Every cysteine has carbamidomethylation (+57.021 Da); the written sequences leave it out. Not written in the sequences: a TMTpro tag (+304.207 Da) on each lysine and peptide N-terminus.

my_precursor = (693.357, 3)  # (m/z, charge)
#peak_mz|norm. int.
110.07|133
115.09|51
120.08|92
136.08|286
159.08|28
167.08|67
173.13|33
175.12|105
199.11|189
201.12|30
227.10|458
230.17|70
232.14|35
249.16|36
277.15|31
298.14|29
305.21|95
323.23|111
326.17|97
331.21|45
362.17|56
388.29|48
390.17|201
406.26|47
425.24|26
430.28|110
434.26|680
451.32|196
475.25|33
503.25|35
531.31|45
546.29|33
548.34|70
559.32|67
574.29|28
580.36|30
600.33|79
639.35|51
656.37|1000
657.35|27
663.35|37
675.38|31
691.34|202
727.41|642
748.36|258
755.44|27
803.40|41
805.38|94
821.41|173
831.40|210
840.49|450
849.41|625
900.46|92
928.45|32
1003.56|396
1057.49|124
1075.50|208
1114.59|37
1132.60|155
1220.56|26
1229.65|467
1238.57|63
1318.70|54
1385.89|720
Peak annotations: y1 at 175.12, y2 at 232.14, y3 at 331.21, y4 at 430.28, y5 at 559.32, y6 at 656.37, y7 at 727.41, y8 at 840.49, y9 at 1003.56, y10 at 1132.60, y11 at 1229.65, b1 at 434.26, b2 at 531.31, b3 at 691.34, b4 at 748.36, b5 at 849.41, b7 at 1075.50, b8 at 1238.57, y6-17 at 639.35, y10-18 at 1114.59, b5-18 at 831.40, b6-18 at 928.45, b7-18 at 1057.49, b8-18 at 1220.56, a1 at 406.26, a3 at 663.35, a5 at 821.41, int(GT) at 159.08, int(TP) at 199.11, int(PE) at 227.10, int(YL-28) at 249.16, int(YL) at 277.15, int(APE) at 298.14, int(PEV) at 326.17, int(PEY) at 390.17, int(PEVV) at 425.24, int(PEYL) at 503.25, int(PEYLA) at 574.29, imm(Y) at 136.08, cleaved tag at 305.21
Ranked matches:
1. EPCGTPEYLAPEVVGR: 0.99
Chemical formula: C85[13C]7H145N21[15N]2O29S | Theoretical neutral mass: 2077.0475 Da | Matched intensity: 78% | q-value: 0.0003 | Taxon: Rattus norvegicus | Measured neutral mass: 2077.049 Da

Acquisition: The sample analysed here came from Rattus norvegicus. Conditions of this sample: material: hippocampus; time: young adult (8 weeks old at start); tmt mix: ethanol gavage and water gavage rats; fraction: 15. Proteolytic enzyme: trypsin. The data come from Q Exactive HF.